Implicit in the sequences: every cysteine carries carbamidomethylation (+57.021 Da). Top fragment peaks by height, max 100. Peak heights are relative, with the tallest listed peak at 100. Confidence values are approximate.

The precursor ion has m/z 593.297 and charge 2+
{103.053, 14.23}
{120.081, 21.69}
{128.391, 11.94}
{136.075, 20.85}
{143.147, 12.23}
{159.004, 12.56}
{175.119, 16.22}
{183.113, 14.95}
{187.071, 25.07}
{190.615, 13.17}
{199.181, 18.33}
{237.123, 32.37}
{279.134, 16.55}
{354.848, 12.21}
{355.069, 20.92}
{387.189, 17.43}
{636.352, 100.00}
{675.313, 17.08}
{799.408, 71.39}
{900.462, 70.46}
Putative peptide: ADVTYGGSLFR (confidence 0.99)
Modifications: none
Monoisotopic mass: 1184.5826 Da
Share of listed intensity explained: 64%
Source protein: Attractin/MKLN-like beta-propeller domain-containing protein (LOC112293527, A0A2K1J9Z1)
Residues: 81-91
Neutral mass: 1184.579 Da
Order taken from the database: A1-D2, G6-F10
Peak identities: 120.081 imm F, 136.075 imm Y, 175.119 y1, 187.071 b2, 387.189 b4, 636.352 y6, 799.408 y7, 900.462 y8

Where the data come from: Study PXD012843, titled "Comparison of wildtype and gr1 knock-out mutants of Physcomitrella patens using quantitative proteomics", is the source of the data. The biological source of the sample is Physcomitrium patens. Sample conditions: material: protonema; treatment: high light; time: 1 h; mixed genotypes: wild type background (plastid roGFP2 sensor line) and gr1 knockout. The digestion used trypsin. Instrument = Q Exactive; fragmentation = HCD.